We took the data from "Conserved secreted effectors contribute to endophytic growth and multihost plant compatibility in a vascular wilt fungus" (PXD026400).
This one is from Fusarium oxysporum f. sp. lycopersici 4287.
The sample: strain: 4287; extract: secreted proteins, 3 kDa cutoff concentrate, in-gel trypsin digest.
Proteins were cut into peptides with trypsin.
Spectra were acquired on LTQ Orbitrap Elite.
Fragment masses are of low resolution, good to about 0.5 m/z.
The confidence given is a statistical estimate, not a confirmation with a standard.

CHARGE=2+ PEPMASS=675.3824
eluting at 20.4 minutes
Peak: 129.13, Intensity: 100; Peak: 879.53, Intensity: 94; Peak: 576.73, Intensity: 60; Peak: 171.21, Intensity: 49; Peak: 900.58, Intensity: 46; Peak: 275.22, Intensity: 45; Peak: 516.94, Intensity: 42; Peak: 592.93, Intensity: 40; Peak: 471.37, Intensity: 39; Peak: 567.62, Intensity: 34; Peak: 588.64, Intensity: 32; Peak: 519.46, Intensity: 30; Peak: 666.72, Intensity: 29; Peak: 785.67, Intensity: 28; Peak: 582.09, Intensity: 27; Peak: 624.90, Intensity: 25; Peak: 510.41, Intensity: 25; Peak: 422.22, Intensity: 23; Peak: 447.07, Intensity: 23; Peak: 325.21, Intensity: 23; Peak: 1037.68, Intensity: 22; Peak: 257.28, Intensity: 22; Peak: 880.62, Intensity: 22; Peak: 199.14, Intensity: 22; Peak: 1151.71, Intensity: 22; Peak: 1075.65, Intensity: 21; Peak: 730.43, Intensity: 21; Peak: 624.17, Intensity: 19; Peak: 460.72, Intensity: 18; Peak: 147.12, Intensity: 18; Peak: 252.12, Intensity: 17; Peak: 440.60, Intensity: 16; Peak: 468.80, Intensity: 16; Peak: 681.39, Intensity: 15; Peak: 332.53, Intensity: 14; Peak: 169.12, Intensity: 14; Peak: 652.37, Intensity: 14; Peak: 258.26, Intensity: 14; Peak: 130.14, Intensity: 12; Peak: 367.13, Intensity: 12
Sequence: VVNHDSLNPVKK [secure]
Modified residues: none; Bonds covered: 8 of 11; Species: Fusarium oxysporum; Precursor neutral mass: 1348.750 Da; Peptide ends: one end was not made by the enzyme; Order not shown by the fragments: L7-N8, P9-V10
Peak identities:
Peak: 129.13, Intensity: 100 (y1-H2O); Peak: 879.53, Intensity: 94 (b8); Peak: 576.73, Intensity: 60 (y10^2+); Peak: 171.21, Intensity: 49 (a2); Peak: 900.58, Intensity: 46 (y8); Peak: 275.22, Intensity: 45 (y2); Peak: 516.94, Intensity: 42 (?); Peak: 592.93, Intensity: 40 (?); Peak: 471.37, Intensity: 39 (y4); Peak: 567.62, Intensity: 34 (?); Peak: 588.64, Intensity: 32 (?); Peak: 519.46, Intensity: 30 (y9^2+); Peak: 666.72, Intensity: 29 (parent-H2O^2+); Peak: 785.67, Intensity: 28 (y7); Peak: 582.09, Intensity: 27 (?); Peak: 624.90, Intensity: 25 (?); Peak: 510.41, Intensity: 25 (y9-H2O^2+); Peak: 422.22, Intensity: 23 (?); Peak: 447.07, Intensity: 23 (?); Peak: 325.21, Intensity: 23 (?); Peak: 1037.68, Intensity: 22 (y9); Peak: 257.28, Intensity: 22 (y2-H2O); Peak: 880.62, Intensity: 22 (b8 isotope); Peak: 199.14, Intensity: 22 (b2); Peak: 1151.71, Intensity: 22 (y10); Peak: 1075.65, Intensity: 21 (b10); Peak: 730.43, Intensity: 21 (?); Peak: 624.17, Intensity: 19 (?); Peak: 460.72, Intensity: 18 (?); Peak: 147.12, Intensity: 18 (y1); Peak: 252.12, Intensity: 17 (?); Peak: 440.60, Intensity: 16 (?); Peak: 468.80, Intensity: 16 (?); Peak: 681.39, Intensity: 15 (?); Peak: 332.53, Intensity: 14 (?); Peak: 169.12, Intensity: 14 (?); Peak: 652.37, Intensity: 14 (b6); Peak: 258.26, Intensity: 14 (?); Peak: 130.14, Intensity: 12 (?); Peak: 367.13, Intensity: 12 (?)